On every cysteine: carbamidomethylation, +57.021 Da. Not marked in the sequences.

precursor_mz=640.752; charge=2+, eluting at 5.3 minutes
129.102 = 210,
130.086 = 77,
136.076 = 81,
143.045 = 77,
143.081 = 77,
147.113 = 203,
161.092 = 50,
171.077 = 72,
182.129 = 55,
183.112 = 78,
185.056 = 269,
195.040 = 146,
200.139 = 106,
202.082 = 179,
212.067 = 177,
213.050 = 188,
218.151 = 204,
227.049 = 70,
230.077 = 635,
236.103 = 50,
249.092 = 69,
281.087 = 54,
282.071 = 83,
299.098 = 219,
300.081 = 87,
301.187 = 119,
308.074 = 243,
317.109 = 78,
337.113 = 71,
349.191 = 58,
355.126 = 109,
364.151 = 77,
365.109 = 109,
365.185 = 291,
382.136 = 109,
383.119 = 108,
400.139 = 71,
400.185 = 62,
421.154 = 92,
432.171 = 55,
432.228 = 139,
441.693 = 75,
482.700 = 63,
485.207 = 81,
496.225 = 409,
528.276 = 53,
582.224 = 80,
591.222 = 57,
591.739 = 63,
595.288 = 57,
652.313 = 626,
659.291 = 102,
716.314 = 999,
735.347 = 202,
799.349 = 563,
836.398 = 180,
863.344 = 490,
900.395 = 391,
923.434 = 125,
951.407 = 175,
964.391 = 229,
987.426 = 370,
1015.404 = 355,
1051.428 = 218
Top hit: DNSTM(+15.99)GYMM(+15.99)AK
Posterior probability: 0.75
Lower-ranked matches: DNSTM(+15.99)GYM(+15.99)MAK 0.25
The doubt is over which residue is modified.
Annotated peaks under the best match: 716.314 is y6; 230.077 is b2; 652.313 is y6-CH4SO; 799.349 is y7-CH4SO; 863.344 is y7; 496.225 is y4; 900.395 is y8-CH4SO; 987.426 is y9-CH4SO; 365.185 is y3; 964.391 is y8; 299.098 is b3-H2O; 1051.428 is y9; 129.102 is y1-H2O; 218.151 is y2; 147.113 is y1; 213.050 is b2-NH3; 202.082 is a2; 212.067 is b2-H2O; 432.228 is y4-CH4SO; 301.187 is y3-CH4SO; 200.139 is y2-H2O; 659.291 is y5; 300.081 is b3-NH3; 136.076 is imm Y; 317.109 is b3; 130.086 is y1-NH3; 249.092 is int(TM(+15.99)); 482.700 is y8++; 595.288 is y5-CH4SO

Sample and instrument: Digestion was done with trypsin. Spectra from Orbitrap Fusion Lumos.